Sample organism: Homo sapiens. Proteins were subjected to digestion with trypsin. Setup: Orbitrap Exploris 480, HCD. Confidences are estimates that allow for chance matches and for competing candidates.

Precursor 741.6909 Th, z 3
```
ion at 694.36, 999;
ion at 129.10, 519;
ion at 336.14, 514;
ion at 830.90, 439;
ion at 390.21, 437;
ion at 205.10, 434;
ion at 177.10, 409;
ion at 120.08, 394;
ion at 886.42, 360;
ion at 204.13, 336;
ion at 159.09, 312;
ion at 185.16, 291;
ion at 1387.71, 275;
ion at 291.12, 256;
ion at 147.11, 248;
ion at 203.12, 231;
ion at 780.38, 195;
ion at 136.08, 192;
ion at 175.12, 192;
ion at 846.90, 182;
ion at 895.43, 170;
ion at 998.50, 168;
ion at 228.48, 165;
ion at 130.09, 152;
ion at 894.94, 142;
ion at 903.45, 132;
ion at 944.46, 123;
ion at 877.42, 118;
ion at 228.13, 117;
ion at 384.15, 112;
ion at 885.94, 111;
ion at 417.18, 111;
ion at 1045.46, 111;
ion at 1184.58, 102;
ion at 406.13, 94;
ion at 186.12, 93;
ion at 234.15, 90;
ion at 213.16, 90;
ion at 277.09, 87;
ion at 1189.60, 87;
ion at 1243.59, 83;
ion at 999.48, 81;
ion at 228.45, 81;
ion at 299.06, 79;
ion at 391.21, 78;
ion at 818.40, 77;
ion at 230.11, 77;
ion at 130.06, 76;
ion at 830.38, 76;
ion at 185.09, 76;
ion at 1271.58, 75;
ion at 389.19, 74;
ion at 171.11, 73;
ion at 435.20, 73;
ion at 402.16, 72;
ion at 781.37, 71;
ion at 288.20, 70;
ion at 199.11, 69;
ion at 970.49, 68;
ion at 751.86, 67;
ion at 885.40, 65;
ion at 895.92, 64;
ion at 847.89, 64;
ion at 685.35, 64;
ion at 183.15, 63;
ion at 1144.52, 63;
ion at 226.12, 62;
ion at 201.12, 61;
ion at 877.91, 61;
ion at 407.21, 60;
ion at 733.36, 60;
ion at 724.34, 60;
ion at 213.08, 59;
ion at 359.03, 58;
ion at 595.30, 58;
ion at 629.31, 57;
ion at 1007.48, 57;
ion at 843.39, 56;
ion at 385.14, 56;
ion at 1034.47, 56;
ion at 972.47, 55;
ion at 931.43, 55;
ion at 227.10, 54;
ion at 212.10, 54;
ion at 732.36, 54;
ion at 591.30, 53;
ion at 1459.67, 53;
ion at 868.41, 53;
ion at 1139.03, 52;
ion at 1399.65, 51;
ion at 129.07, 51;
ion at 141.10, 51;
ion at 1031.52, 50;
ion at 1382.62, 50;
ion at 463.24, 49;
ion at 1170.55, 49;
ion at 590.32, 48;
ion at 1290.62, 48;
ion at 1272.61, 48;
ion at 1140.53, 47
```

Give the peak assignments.
y(14)++	694.36
y(1)-H2O	129.10
b(3)	336.14
y(17)++	830.90
y(3)	390.21
b(2)	205.10
a(2)	177.10
imm F	120.08
y(18)-NH3++	886.42
y(2)	204.13
imm W	159.09
y(14)	1387.71
y(1)	147.11
y(16)++	780.38
y(18)++ iso1	895.43
y(1)-NH3	130.09
y(18)++	894.94
y(19)++	944.46
int VQ	228.13
y(18)-H2O++	885.94
y(2)-H2O	186.12
y(12)	1189.60
int QT	230.11
int DP-CO	185.09
int PT-CO	171.11
b(4)	435.20
int QTGD	402.16
int PT	199.11
y(15)++	751.86
y(14)-H2O++	685.35
int SI	201.12
a(4)	407.21
int DP	213.08
y(12)++	595.30
b(10)	1034.47
int QT-H2O	212.10
y(10)	1031.52
y(5)	590.32

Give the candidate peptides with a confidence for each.
GFMVQTGDPTGTGRGGNSIWGK (confidence 99%)